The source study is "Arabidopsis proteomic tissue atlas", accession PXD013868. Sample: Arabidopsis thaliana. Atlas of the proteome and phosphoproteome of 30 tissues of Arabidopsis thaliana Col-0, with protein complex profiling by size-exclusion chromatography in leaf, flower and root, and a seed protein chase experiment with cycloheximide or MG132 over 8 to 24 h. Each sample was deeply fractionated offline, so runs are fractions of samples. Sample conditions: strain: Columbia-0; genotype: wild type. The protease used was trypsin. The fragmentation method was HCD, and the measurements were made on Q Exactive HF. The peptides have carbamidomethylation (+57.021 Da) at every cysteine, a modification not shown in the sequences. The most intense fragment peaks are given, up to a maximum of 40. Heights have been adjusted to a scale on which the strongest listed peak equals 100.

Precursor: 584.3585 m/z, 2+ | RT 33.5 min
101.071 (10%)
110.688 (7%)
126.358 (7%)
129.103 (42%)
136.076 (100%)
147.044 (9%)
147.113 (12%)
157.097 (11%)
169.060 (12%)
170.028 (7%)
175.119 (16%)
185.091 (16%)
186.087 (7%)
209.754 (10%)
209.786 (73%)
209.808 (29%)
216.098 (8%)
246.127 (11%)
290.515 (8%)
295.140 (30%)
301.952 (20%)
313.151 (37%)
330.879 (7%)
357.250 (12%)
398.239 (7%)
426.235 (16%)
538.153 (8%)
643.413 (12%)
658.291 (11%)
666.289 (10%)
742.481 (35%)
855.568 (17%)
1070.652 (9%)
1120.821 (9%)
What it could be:
  PSQIVASKPLK, almost certain, 99%
Molecular formula: C53H94N14O15; Monoisotopic mass: 1166.7023 Da; Share of listed intensity explained: 42%; Measured neutral mass: 1166.702 Da; Termini: one end was not made by the enzyme; Order not shown by the fragments: A6-K8, P9-L10
Labelled peaks: imm(Q) 101.071, y1-H2O 129.103, y1 147.113, a2 157.097, b2 185.091, b3-H2O 295.140, b3 313.151, y3 357.250, a4 398.239, b4 426.235, y6 643.413, y7 742.481, y8 855.568, y10 1070.652